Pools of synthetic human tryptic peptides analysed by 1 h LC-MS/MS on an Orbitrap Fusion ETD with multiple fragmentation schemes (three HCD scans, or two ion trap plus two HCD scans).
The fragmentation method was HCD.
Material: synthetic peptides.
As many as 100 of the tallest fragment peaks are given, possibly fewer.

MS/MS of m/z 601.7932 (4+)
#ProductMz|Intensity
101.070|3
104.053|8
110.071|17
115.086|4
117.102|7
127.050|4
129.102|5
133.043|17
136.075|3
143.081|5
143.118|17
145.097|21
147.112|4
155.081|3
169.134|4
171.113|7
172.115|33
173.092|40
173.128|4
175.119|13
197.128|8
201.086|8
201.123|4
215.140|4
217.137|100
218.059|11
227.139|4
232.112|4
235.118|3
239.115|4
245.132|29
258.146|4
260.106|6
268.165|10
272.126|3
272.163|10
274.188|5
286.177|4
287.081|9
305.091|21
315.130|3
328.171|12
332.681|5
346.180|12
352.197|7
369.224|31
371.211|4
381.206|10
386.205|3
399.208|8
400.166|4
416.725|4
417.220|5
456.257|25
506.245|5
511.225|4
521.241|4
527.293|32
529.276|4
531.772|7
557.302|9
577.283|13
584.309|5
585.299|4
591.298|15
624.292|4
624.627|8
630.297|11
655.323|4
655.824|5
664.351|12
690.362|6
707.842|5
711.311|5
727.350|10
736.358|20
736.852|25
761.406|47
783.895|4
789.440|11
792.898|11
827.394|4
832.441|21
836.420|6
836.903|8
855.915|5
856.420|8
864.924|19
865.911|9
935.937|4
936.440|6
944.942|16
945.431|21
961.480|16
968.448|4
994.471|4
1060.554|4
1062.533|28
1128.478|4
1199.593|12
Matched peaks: 101.07 -> immonium Q, 104.05 -> immonium M, 110.07 -> immonium H, 133.04 -> immonium C(cam), 143.12 -> internal-AV-CO, 145.10 -> internal-TA-CO, 155.08 -> internal-TA-H2O, 171.11 -> internal-AV, 173.09 -> internal-TA, 173.13 -> internal-SL-CO, 175.12 -> y1, 197.13 -> internal-LT-H2O, 201.09 -> internal-EA, 201.12 -> internal-SL, 215.14 -> internal-LT, 217.14 -> a2, 218.06 -> internal-C(cam)G, 232.11 -> internal-VC(cam)-CO, 235.12 -> internal-PH, 239.12 -> internal-HT, 245.13 -> b2, 258.15 -> internal-GSL, 260.11 -> internal-VC(cam), 268.17 -> internal-LTA-H2O, 272.16 -> internal-TAV, 286.18 -> internal-LTA, 287.08 -> internal-C(cam)GS-H2O, 305.09 -> internal-C(cam)GS, 328.17 -> b3-H2O, 332.68 -> y6^2, 346.18 -> b3, 352.20 -> y3-NH3, 369.22 -> y3, 381.21 -> y7^2, 386.21 -> internal-LGSQ, 399.21 -> b4-H2O, 416.73 -> y8^2, 417.22 -> b4, 456.26 -> y4, 527.29 -> y5, 531.77 -> y10^2, 591.30 -> y11-H2O^2, 630.30 -> y18^3, 655.32 -> y12-H2O^2, 655.82 -> y12-NH3^2, 664.35 -> y6, 707.84 -> y13^2, 727.35 -> y14-H2O^2, 736.36 -> y14^2, 761.41 -> y7, 783.90 -> y15-H2O^2, 792.90 -> y15^2, 832.44 -> y8, 836.42 -> y16^2, 855.92 -> y17-H2O^2, 856.42 -> y17-NH3^2, 864.92 -> y17^2, 935.94 -> y18-H2O^2, 936.44 -> y18-NH3^2, 944.94 -> y18^2, 961.48 -> y9, 994.47 -> y19^2, 1062.53 -> y10, 1199.59 -> y11
Possible peptides:
- MLTAVC(cam)GSLGSQHTEAPHASPPR: 99%
Calculated monoisotopic mass: 2403.1423 Da; Precursor error: +0.6 ppm; Matched intensity: 77%; Bond coverage: 19 of 22; Precursor neutral mass: 2403.144 Da; Order taken from the database: M1-L2, S11-Q12